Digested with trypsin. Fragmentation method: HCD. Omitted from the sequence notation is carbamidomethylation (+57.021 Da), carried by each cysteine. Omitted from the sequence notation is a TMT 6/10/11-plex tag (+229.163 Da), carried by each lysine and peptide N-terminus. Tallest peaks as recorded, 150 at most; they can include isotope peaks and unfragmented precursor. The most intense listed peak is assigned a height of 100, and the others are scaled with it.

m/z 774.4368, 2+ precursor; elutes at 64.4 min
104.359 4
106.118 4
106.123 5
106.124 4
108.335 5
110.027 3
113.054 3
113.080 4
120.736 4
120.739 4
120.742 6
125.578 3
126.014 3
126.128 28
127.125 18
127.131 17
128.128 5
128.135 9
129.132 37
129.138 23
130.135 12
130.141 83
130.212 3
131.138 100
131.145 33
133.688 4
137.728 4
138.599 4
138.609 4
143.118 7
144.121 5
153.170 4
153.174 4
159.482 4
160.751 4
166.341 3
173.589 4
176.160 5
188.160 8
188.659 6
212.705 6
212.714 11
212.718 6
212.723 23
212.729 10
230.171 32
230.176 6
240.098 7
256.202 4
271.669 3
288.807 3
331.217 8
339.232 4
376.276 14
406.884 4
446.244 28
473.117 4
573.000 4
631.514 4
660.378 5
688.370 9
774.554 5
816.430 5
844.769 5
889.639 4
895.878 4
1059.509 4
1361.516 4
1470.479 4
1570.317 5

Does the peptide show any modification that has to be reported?
No, nothing to report.

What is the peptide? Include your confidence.
TDLEQENIK (near certain, 99%)

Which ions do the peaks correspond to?
131.138 reporter ion; 130.141 reporter ion; 129.132 reporter ion; 131.145 reporter ion; 230.171 tag ion; 446.244 b2; 126.128 reporter ion; 129.138 reporter ion; 127.125 reporter ion; 127.131 reporter ion; 376.276 y1; 130.135 reporter ion; 688.370 b4; 128.135 reporter ion; 331.217 b1; 128.128 reporter ion; 816.430 b5; 660.378 a4; 1059.509 b7

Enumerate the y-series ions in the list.
y1.

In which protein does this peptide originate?
Probable protein phosphatase CG10417 (CG10417, Q7K4Q5), residues 626 to 634.

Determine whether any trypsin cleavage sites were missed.
No missed cleavages.

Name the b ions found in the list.
b1, b2, b4, b5 and b7.